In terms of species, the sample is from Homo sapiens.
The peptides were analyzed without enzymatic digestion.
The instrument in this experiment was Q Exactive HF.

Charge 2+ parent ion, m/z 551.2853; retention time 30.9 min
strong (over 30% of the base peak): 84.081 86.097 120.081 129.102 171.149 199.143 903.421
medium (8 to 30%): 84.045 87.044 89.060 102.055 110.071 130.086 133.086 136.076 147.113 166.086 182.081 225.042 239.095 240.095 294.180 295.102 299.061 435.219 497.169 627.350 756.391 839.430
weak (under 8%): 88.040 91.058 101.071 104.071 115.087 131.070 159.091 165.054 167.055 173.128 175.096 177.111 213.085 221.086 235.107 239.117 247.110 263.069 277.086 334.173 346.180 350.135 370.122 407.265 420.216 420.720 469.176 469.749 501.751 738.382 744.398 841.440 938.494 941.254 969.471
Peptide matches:
- VVM[Oxidation]EGYLFK [0.99]
PTMs: oxidation on M3 | Formula: C52H80N10O14S | Calculated monoisotopic mass: 1100.5576 Da | Order not fixed by the main ion series: G5-Y6
Peak annotations: 84.045 = Imm-E-18, 84.081 = Imm-K-17, 86.097 = Imm-L/I, 102.055 = Imm-E, 120.081 = Imm-F, 129.102 = y1-18, 130.086 = y1-17, 136.076 = Imm-Y, 147.113 = y1, 171.149 = a2, 199.143 = b2, 247.110 = internal VM[Oxidation], 277.086 = internal M[Oxidation]E, 294.180 = y2, 334.173 = internal GYL, 346.180 = b3, 350.135 = internal EGY, 407.265 = y3, 469.749 = y8-64(2+), 497.169 = internal M[Oxidation]EGY, 501.751 = y8(2+), 627.350 = y5, 738.382 = y6-18, 744.398 = b7-64, 756.391 = y6, 839.430 = y7-64, 903.421 = y7, 938.494 = y8-64